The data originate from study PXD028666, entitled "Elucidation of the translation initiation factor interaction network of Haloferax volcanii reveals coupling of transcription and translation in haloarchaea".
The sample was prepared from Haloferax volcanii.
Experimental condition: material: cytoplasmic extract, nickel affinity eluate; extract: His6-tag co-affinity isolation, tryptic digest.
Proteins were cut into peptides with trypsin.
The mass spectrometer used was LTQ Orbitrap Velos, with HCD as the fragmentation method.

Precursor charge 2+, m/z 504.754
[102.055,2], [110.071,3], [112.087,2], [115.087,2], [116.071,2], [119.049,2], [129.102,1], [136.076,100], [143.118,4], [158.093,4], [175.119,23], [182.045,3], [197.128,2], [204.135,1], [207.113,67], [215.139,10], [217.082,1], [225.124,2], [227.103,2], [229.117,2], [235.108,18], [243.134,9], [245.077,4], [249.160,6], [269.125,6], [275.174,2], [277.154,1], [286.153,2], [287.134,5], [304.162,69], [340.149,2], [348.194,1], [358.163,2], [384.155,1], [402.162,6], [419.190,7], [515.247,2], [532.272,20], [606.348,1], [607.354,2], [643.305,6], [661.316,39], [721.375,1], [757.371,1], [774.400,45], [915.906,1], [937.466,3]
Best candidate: AYLELDER
P(correct): 99%
Mods: none
Formula: C44H69N11O16
Backbone bonds with an ion: 7 of 7
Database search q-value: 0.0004
Taxon: Haloferax volcanii
Precursor neutral mass: 1007.493 Da
Annotation:
175.119 → y1
304.162 → y2
419.190 → y3
532.272 → y4
661.316 → y5
774.400 → y6
937.466 → y7
235.108 → b2
348.194 → b3
158.093 → y1-NH3
286.153 → y2-H2O
287.134 → y2-NH3
402.162 → y3-NH3
515.247 → y4-NH3
643.305 → y5-H2O
757.371 → y6-NH3
207.113 → a2
215.139 → int LE-CO
217.082 → int DE-CO
225.124 → int LE-H2O
229.117 → int LD
243.134 → int LE
245.077 → int DE
249.160 → int YL-CO
277.154 → int YL
340.149 → int ELD-H2O
358.163 → int ELD
102.055 → imm(E)
112.087 → imm(R-NH3)
136.076 → imm(Y)